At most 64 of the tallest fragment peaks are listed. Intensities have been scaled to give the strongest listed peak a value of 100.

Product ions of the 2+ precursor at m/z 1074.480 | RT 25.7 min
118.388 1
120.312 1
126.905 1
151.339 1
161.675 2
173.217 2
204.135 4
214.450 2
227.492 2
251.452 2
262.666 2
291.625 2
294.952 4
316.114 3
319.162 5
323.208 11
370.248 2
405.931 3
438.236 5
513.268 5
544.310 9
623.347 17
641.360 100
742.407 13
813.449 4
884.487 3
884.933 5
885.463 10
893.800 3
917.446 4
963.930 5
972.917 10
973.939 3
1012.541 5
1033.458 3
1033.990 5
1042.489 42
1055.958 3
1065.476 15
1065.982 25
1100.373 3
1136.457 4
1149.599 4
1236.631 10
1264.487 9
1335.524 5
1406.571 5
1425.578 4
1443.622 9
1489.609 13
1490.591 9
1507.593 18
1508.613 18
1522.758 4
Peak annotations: [(204.135, "y2+"), (319.162, "y3+"), (544.310, "y5+"), (641.360, "y6+"), (742.407, "y7+"), (813.449, "y8+"), (884.487, "y9+"), (1012.541, "y10+"), (1149.599, "y11+"), (1236.631, "y12+"), (1522.758, "y15+"), (316.114, "b3+"), (1264.487, "b11+"), (1335.524, "b12+"), (1406.571, "b13+"), (1507.593, "b14+"), (972.917, "b18++"), (623.347, "y6-H2O+"), (1489.609, "b14-H2O+"), (1490.591, "b14-NH3+"), (963.930, "b18-H2O++"), (1042.489, "precursor-CH4SO++"), (1065.476, "precursor-H2O++"), (1065.982, "precursor-NH3++"), (323.208, "internal PPK"), (438.236, "internal PPKD")]
Top hit: AEDM(+15.99)YSAQSHQAATPPKDGK
Assignment confidence: high
Not ruled out: none
Formula: C89H138N26O34S
Theoretical neutral mass: 2146.9589 Da
Share of listed intensity explained: 77%
Protein: G-protein coupled receptor family C group 5 member C (GPRC5C, Q9NQ84)
Location: 410-429
Measured neutral mass: 2146.945 Da
Order not fixed by the main ion series: A1-D3, M4-Y5, S6-Q8, P16-K17, G19-K20

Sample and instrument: Sample origin: Homo sapiens. Proteins were subjected to digestion with trypsin. The method of fragmentation was HCD.